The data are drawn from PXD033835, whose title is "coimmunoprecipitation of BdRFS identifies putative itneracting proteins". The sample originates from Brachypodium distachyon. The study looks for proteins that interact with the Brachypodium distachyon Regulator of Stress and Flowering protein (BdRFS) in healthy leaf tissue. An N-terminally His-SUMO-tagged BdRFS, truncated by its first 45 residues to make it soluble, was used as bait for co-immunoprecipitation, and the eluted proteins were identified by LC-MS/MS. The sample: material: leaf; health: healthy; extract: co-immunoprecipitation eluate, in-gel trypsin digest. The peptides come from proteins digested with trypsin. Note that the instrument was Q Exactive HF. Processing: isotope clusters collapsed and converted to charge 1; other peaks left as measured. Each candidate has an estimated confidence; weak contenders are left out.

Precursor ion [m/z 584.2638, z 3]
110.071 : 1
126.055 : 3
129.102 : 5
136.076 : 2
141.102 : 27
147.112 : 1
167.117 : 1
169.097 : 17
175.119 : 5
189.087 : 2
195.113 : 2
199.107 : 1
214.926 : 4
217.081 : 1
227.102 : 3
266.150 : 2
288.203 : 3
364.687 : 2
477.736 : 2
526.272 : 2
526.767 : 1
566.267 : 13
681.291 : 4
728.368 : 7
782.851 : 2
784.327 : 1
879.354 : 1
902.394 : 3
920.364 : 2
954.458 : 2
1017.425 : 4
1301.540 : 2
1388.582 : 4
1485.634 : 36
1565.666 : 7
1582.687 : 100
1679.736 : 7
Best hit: APPPSYGREDDGGYGGR (near certain, 99%)
Formula: C74H107N23O27
Mass error: -0.6 ppm
Explained intensity: 81%
Bonds covered: 8 of 16
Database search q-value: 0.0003
Protein match: PH domain-containing protein (LOC100824481, I1HC41)
Protein positions: 90-106
Protein's organism: Brachypodium distachyon
Measured neutral mass: 1749.770 Da
Order taken from the database: Y6-D10, G12-G16
Ions assigned: Imm-Y at 136.076 | a2+ at 141.102 | int(PP-CO) at 167.117 | b2+ at 169.097 | y1+ at 175.119 | int(PP) at 195.113 | b3+ at 266.150 | y6+ at 566.267 | y7+ at 681.291 | y12+ at 1301.540 | y13+ at 1388.582 | y14+ at 1485.634 | y15-NH3+ at 1565.666 | y15+ at 1582.687 | y16+ at 1679.736